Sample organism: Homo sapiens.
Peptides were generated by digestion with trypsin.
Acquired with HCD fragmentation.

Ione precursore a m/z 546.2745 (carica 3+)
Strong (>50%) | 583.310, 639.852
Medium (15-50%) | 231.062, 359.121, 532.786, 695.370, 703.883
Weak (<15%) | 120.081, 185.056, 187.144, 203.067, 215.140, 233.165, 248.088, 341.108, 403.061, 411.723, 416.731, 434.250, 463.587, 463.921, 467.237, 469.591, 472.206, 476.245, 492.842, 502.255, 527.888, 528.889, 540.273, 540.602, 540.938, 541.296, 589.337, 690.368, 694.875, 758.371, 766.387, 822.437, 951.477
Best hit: DDQITLEEFKEAAK [fairly high]
Modified residues: none | Formula: C71H113N17O27 | Monoisotopic mass: 1635.7992 Da | Matched intensity: 78% | From protein: Hippocalcin-like protein 4 (HPCAL4, Q9UM19) | Residues: 163-176 | Species: Homo sapiens | Order not fixed by the main ion series: E8-K14
Peak labels: 583.310 [y10 2+]; 639.852 [y11 2+]; 703.883 [y12 2+]; 695.370 [y12-NH3 2+]; 231.062 [b2]; 359.121 [b3]; 532.786 [y9 2+]; 540.938 [p-NH3 3+ isotope]; 476.245 [y8 2+]; 203.067 [a2]; 469.591 [y12 3+]; 540.602 [p-NH3 3+]; 694.875 [y12-H2O 2+]; 341.108 [b3-H2O]; 187.144 [internal IT-CO]; 951.477 [y8]; 472.206 [b4]; 411.723 [y7 2+]; 822.437 [y7]; 120.081 [imm(F)]; 215.140 [internal IT]; 467.237 [y8-H2O 2+]; 540.273 [p-H2O 3+]